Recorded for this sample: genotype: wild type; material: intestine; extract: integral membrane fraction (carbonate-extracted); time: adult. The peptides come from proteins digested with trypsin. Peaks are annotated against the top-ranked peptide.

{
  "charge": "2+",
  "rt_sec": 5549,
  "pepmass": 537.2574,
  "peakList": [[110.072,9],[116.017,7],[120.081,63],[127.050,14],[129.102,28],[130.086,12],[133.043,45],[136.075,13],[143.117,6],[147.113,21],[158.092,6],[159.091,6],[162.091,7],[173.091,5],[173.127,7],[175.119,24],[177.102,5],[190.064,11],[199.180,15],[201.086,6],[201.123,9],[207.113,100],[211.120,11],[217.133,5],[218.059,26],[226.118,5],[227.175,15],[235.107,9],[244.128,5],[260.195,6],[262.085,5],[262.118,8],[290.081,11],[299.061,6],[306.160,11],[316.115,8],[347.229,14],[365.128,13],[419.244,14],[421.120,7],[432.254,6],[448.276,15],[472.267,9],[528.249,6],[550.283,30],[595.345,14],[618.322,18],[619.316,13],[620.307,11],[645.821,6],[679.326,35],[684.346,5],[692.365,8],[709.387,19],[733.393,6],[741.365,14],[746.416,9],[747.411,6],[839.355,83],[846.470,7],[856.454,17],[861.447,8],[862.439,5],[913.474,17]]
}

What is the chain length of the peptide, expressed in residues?
Number of residues: 9.

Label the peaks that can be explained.
120.081 imm(F); 129.102 y1-H2O; 130.086 y1-NH3; 133.043 a1; 147.113 y1; 190.064 a2; 218.059 b2; 260.195 y2; 347.229 y3; 365.128 b3; 448.276 y4; 528.249 precursor-H2O^2+; 595.345 y5; 692.365 y6-NH3; 709.387 y6; 856.454 y7; 913.474 y8

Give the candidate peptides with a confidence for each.
C[Carbamidomethyl]GFNFTSLK, confident, 99%
Probably mixed in: ARPFPDGLAEDIDKGEVSAR, 4+, precursor 536.52. Ions: 175.119 y1; 432.254 y4; 472.267 b4; 618.322 y6; 684.346 b6; 741.365 b7; 746.416 y7; 861.447 y8